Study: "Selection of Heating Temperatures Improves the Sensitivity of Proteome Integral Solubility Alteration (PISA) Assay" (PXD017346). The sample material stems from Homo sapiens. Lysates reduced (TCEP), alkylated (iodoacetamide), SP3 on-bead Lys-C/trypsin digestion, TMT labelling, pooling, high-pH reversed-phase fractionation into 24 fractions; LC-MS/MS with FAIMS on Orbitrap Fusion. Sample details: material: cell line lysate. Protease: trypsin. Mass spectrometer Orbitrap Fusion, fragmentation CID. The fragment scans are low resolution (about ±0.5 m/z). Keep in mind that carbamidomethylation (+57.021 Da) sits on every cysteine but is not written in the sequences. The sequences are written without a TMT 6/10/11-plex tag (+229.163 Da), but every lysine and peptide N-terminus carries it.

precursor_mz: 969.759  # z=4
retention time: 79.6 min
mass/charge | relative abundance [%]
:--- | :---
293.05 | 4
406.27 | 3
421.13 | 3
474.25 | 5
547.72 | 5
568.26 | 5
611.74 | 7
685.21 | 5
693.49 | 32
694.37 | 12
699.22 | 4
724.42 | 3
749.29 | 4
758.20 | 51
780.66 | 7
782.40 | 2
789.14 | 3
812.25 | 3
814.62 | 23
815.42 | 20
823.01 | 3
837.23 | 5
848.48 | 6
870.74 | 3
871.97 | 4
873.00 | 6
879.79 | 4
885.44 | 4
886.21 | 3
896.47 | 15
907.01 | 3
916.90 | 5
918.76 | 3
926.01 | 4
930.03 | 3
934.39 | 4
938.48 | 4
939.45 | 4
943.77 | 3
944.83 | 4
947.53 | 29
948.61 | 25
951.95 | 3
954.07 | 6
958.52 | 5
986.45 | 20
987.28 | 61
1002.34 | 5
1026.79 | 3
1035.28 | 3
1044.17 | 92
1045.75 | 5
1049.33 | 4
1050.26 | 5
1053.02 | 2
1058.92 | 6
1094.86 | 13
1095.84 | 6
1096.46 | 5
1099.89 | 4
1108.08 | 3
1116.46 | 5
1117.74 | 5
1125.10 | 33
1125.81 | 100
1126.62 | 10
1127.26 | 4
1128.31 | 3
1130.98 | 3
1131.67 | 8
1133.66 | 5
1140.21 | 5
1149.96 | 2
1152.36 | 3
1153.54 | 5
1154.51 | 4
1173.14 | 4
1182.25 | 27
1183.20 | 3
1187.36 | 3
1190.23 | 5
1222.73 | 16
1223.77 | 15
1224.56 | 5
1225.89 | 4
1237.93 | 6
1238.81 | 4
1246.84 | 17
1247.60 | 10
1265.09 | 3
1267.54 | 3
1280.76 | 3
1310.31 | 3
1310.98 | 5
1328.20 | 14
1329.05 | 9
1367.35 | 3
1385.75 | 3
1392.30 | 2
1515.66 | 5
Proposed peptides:
#1 LYNLDVFQYELYNPMALYGSVPVLLAHNPHR (probable, 90%)
Modified residues: only the fixed ones | Formula: C179[13C]4H272N43[15N]O47S | Backbone bonds with an ion: 9 of 30 | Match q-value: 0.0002 | Organism: Homo sapiens
Fragment assignments:
* 693.49 = b9++
* 758.20 = b10++
* 814.62 = b11++
* 837.23 = y15++
* 848.48 = b5
* 947.53 = b6
* 986.45 = y18++
* 1094.86 = b7
* 1095.84 = b7 M+1
* 1125.10 = y20++
* 1222.73 = b8
* 1223.77 = b8 M+1
* 1385.75 = b9